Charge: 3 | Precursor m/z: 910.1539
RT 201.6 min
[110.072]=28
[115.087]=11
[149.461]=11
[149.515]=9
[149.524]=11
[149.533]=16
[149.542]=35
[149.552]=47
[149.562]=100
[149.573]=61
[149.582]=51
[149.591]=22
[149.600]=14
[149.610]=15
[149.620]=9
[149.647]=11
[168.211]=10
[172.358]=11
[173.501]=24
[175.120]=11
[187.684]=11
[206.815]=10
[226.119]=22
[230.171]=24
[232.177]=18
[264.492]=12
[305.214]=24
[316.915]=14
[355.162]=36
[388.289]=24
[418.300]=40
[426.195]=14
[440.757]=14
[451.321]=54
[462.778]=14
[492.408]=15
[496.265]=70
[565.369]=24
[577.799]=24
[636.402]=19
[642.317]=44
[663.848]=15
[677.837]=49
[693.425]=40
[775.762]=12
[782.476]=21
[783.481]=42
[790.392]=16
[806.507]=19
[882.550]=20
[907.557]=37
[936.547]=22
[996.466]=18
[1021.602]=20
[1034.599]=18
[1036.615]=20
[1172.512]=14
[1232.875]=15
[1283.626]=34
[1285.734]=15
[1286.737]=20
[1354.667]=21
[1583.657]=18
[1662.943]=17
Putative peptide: [+304.2071]-LFSSHDYEAPQEITLGANK[+304.2071]
Certainty: secure
Next best: none found
Modifications: a TMTpro tag on the N-terminus and a TMTpro tag on K19
Formula: C110[13C]14H192N26[15N]4O38
Matched intensity: 37%
Bond coverage: 12 of 18
Identified fragments: Imm-H 110.072, cleaved tag 305.214, internal PQE 355.162, b1 418.300, y1 451.321, b6++ 496.265, b2 565.369, b7++ 577.799, y3 636.402, b8++ 642.317, b9++ 677.837, y4 693.425, b11++ 790.392, y5 806.507, y6 907.557, b8 1283.626, b9 1354.667

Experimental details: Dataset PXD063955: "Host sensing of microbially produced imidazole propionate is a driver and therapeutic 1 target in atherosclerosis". The sample was taken from Mus musculus. Proteolysis: trypsin. The measurements used Orbitrap Fusion as the mass spectrometer and HCD for fragmentation.